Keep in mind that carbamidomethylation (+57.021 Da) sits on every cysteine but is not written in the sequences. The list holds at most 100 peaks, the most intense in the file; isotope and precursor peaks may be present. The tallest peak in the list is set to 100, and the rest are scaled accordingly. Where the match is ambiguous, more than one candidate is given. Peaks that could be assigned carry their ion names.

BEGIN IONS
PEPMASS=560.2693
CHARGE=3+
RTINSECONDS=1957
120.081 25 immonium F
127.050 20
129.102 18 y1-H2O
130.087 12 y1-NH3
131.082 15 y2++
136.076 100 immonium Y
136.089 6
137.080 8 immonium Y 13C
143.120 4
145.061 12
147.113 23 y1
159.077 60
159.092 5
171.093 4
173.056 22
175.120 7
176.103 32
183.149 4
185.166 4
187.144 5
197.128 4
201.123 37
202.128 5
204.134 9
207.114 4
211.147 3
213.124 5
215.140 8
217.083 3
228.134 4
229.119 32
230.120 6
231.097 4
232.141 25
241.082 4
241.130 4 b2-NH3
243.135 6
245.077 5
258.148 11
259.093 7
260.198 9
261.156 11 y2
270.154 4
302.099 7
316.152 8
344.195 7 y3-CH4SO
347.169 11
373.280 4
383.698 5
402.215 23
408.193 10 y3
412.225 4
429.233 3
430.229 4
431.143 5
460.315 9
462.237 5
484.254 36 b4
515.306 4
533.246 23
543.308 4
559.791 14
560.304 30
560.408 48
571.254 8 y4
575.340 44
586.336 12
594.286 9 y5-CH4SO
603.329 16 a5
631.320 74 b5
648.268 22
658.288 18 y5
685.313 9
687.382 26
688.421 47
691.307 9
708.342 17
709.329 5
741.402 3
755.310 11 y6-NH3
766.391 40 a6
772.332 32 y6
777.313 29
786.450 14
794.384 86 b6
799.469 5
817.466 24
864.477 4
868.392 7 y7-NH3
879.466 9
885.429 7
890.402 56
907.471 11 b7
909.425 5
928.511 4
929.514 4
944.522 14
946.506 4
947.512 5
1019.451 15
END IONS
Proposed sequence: TRPEFYLNSYM(ox)NK - 99%
Modified residues: oxidation on M11
Theoretical neutral mass: 1677.7821 Da
Mass error: +2.4 ppm
Matched intensity: 37%
Bonds covered: 9 of 12
Order not shown by the fragments: T1-E4

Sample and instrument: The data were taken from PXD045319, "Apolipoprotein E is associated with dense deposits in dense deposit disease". The sample material stems from Homo sapiens. Recorded for this sample: material: laser-microdissected glomeruli (FFPE kidney biopsy). The digestion used trypsin.